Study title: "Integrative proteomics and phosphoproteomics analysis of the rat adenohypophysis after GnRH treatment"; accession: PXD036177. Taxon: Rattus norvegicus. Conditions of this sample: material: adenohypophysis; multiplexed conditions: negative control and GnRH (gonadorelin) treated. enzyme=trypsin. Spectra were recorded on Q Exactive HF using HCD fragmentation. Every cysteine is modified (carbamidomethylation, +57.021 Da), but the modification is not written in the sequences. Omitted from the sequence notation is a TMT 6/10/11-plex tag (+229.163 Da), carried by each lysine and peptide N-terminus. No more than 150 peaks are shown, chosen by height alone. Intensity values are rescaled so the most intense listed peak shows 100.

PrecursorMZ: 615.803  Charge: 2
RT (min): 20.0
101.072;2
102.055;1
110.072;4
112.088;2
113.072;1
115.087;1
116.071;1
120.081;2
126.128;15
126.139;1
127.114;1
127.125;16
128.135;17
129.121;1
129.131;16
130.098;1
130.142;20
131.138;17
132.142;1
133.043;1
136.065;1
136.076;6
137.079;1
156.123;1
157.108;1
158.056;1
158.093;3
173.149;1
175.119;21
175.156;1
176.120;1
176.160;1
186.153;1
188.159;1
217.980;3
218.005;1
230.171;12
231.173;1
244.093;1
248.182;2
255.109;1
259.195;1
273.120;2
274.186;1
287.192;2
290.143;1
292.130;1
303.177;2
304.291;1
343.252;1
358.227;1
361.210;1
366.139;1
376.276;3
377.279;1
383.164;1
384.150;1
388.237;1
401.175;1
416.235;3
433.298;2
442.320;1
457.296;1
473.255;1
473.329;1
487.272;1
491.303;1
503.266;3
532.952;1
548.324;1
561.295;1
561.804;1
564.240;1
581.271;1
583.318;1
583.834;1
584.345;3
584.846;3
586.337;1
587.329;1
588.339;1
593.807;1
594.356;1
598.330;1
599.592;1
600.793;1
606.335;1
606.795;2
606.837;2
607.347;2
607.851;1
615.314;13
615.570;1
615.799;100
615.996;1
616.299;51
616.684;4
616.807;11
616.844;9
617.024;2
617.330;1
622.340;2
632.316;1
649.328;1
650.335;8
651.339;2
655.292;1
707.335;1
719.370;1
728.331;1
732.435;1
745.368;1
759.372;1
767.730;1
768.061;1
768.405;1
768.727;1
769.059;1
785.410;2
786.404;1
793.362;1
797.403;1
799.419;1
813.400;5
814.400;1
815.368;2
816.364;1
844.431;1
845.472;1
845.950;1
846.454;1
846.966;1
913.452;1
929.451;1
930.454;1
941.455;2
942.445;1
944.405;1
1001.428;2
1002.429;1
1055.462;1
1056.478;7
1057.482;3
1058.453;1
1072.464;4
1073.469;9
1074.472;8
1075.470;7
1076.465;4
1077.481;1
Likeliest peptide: GESFYQDR
Probability correct: 99%
Alternative assignments: none
Elemental formula: C51[13C]4H80N13[15N]O18
Share of listed intensity explained: 69%
Cleavages seen: 7 of 7
Protein: Arginine--tRNA ligase, cytoplasmic (Rars1, P40329)
Taxon: Rattus norvegicus
Residues whose order the peaks leave open: none
Interpreted peaks: 175.119 [y1]; 290.143 [y2]; 581.271 [y4]; 728.331 [y5]; 815.368 [y6]; 944.405 [y7]; 287.192 [b1]; 416.235 [b2]; 503.266 [b3]; 650.335 [b4]; 813.400 [b5]; 941.455 [b6]; 1056.478 [b7]; 157.108 [y1-H2O]; 158.093 [y1-NH3]; 273.120 [y2-NH3]; 401.175 [y3-NH3]; 564.240 [y4-NH3]; 632.316 [b4-H2O]; 259.195 [a1]; 388.237 [a2]; 622.340 [a4]; 606.795 [precursor-H2O 2+]; 615.799 [precursor 2+]; 244.093 [internal-QD]; 292.130 [internal-YQ]; 101.072 [immonium Q]; 102.055 [immonium E]; 112.088 [immonium R-NH3]; 120.081 [immonium F]; 136.076 [immonium Y]; 230.171 [whole tag]; 126.128 [tag reporter]; 127.125 [tag reporter]; 128.135 [tag reporter]; 129.131 [tag reporter]; 130.142 [tag reporter]; 131.138 [tag reporter]; 132.142 [tag reporter M+1]; 137.079 [immonium Y M+1]; 176.120 [y1 M+1]; 231.173 [whole tag M+1]; 616.299 [precursor 2+ M+1]; 651.339 [b4 M+1]; 814.400 [b5 M+1]; 1057.482 [b7 M+1]